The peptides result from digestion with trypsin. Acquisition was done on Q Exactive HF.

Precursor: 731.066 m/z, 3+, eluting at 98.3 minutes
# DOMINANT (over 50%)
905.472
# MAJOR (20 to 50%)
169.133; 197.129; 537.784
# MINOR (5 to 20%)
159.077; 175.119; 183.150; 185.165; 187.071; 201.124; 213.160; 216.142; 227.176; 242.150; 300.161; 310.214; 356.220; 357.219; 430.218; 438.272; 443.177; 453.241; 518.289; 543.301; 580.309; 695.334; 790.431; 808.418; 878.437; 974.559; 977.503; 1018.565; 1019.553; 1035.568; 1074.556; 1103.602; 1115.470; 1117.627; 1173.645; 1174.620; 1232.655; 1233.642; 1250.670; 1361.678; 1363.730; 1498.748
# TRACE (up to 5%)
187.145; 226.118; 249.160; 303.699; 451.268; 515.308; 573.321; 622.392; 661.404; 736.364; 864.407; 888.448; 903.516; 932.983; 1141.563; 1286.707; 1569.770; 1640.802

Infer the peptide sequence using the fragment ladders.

The 3+ precursor at m/z 731.066 corresponds to a neutral mass of 2190.176 Da.

The y-ion series, read from the C-terminus, with a start of 19.018 (water plus a proton):
y1 175.119: +156.101 = R
y3 451.268: +276.149 = a gap that fits L/I + Y (order open)
y4 580.309: +129.041 = E
y5 695.334: +115.025 = D
y6 808.418: +113.084 = L/I
y7 905.472: +97.054 = P
y8 1018.565: +113.093 = L/I
y9 1117.627: +99.062 = V
y10 1232.655: +115.028 = D
y11 1361.678: +129.023 = E
y12 1498.748: +137.070 = H
y13 1569.770: +71.022 = A
The last y ion falls 621.41 short of MH+, which corresponds to a gap (residues unknown)

Take a proton (1.007) as the start and read the b series from the N-terminus:
b2 197.129: +196.122 = a gap that fits P + V (order open)
b3 310.214: +113.085 = L/I
b4 438.272: +128.058 = Q
b6 622.392: +184.120 = a gap that fits A + L/I (order open)
b? 1074.556: +452.164 = a gap (residues unknown)
b? 1286.707: +212.151 = a gap that fits L/I + V (order open)

What the steps support is <196.122>LQ<184.120>AHEDVLPLDE<276.149>R; they leave the rest open. Each L may be isoleucine.

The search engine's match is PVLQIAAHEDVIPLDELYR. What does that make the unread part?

Gap 196.122 -> PV (196.121)
Gap 184.120 -> IA (184.121)
Gap 276.149 -> LY (276.147)
The peptide's calculated mass is 2190.168 Da.

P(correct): 0.99
Assignments: 175.119 (y(1)) | 451.268 (y(3)) | 580.309 (y(4)) | 695.334 (y(5)) | 808.418 (y(6)) | 905.472 (y(7)) | 453.241 (y(7)++) | 1018.565 (y(8)) | 1117.627 (y(9)) | 1232.655 (y(10)) | 1361.678 (y(11)) | 1498.748 (y(12)) | 1569.770 (y(13)) | 197.129 (b(2)) | 310.214 (b(3)) | 438.272 (b(4)) | 622.392 (b(6)) | 1074.556 (b(10)) | 537.784 (b(10)++) | 1173.645 (b(11)) | 1286.707 (b(12)) | 888.448 (y(7)-NH3) | 932.983 (y(16)-NH3++) | 169.133 (a(2)) | 185.165 (VL-CO internal) | 213.160 (VL internal) | 242.150 (LQ internal)